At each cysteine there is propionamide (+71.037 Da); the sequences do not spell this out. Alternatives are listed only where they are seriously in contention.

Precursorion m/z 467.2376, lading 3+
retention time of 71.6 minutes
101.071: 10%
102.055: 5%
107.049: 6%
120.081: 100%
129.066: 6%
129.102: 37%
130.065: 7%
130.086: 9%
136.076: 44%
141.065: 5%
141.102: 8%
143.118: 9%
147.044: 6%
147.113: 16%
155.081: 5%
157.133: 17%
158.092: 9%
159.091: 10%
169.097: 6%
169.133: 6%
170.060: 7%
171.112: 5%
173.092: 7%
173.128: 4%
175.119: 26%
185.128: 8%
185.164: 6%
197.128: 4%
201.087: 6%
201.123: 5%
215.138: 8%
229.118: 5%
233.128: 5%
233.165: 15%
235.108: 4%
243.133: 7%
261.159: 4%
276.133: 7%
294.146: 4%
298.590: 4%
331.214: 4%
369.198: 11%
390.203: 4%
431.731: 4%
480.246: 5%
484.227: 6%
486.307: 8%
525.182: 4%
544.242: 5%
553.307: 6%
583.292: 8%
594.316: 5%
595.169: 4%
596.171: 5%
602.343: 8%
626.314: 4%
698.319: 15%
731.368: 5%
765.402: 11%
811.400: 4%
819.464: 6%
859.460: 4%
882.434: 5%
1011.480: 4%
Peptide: GAFIEAIDVDHGR (confident)
Elemental formula: C61H94N18O20 | Precursor mass error: +1.3 ppm | Backbone bonds with an ion: 10 of 12 | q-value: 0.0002 | Residues the ladder does not order: G1-A2, H11-G12
Peak assignments: 101.071 a2, 102.055 immonium E, 120.081 immonium F, 129.066 b2, 158.092 y1-NH3, 175.119 y1, 276.133 b3, 369.198 y3, 390.203 int FIE, 484.227 y4, 583.292 y5, 698.319 y6, 811.400 y7, 882.434 y8, 1011.480 y9

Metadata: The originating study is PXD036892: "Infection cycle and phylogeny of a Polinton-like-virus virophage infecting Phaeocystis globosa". Protease: trypsin. Acquired with HCD fragmentation.